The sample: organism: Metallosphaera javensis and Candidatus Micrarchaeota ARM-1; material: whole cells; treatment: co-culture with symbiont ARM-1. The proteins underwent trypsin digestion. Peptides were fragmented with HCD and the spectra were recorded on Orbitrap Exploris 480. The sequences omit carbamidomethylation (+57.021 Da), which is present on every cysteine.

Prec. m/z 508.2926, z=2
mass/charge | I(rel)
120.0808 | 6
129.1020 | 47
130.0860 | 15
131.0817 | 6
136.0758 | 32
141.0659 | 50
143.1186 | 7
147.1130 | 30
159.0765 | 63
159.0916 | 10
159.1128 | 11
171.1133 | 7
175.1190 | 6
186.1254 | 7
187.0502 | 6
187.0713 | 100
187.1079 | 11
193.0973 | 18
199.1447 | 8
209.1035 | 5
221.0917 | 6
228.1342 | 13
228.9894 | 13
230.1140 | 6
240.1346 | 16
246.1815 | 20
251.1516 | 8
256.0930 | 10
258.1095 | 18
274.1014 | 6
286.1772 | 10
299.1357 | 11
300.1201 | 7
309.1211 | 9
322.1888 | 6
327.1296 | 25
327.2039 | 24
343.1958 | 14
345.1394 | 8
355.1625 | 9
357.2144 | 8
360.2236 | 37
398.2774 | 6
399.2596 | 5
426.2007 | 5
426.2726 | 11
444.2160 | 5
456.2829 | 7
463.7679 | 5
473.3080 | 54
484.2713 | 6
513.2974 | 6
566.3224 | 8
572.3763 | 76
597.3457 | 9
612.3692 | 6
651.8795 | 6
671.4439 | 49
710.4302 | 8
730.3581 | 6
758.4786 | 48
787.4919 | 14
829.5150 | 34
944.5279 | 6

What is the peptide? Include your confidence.
1. ADASVVLNVK [99%]

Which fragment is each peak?
147.1130 y(1) | 246.1815 y(2) | 360.2236 y(3) | 473.3080 y(4) | 572.3763 y(5) | 671.4439 y(6) | 758.4786 y(7) | 829.5150 y(8) | 187.0713 b(2) | 258.1095 b(3) | 345.1394 b(4) | 129.1020 y(1)-H2O | 130.0860 y(1)-NH3 | 343.1958 y(3)-NH3 | 456.2829 y(4)-NH3 | 463.7679 y(9)-H2O++ | 327.1296 b(4)-H2O | 426.2007 b(5)-H2O | 159.0765 a(2) | 230.1140 a(3) | 159.1128 internal-SV-CO | 187.1079 internal-SV | 199.1447 internal-VV | 228.1342 internal-LN | 256.0930 internal-DAS-H2O | 274.1014 internal-DAS | 286.1772 internal-SVV | 327.2039 internal-VLN | 357.2144 internal-ASVV | 399.2596 internal-SVVL | 426.2726 internal-VVLN